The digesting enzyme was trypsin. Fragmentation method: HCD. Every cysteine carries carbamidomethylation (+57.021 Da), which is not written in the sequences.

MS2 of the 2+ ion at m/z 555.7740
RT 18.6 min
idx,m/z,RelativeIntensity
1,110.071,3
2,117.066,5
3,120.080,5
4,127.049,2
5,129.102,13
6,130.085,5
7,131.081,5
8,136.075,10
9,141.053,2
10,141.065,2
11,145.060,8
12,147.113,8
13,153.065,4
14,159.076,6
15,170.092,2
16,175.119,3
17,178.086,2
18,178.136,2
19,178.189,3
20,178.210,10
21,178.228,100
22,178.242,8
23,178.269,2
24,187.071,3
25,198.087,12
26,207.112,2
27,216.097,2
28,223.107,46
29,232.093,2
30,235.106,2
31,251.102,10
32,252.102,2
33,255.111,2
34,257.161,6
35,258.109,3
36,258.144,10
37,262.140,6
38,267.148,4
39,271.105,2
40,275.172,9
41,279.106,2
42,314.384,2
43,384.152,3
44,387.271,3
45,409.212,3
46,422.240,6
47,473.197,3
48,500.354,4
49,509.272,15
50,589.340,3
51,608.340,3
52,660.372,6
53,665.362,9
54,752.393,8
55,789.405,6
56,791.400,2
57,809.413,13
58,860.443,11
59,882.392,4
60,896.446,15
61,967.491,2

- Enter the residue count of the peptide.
  Residues: 10.

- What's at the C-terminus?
  Lysine [K].

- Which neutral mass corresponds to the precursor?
  1109.533 Da, i.e. (m/z − 1.00728) × 2.

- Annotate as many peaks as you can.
  129.10  y1-H2O
130.09  y1-NH3
136.08  immonium Y
147.11  y1
223.11  a2
251.10  b2
257.16  y2-H2O
258.14  y2-NH3
275.17  y2
589.34  y5
660.37  y6
789.41  y7
860.44  y8

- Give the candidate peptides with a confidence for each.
  SYAEANSIQK
ID confidence: 99%
Probable co-eluting peptide: GSASGSGVSFQK [z=2] - b2 145.06, b3 216.10, y3 422.24, y4 509.27, y5 608.34, y6 665.36, y7 752.39, y8 809.41, y9 896.45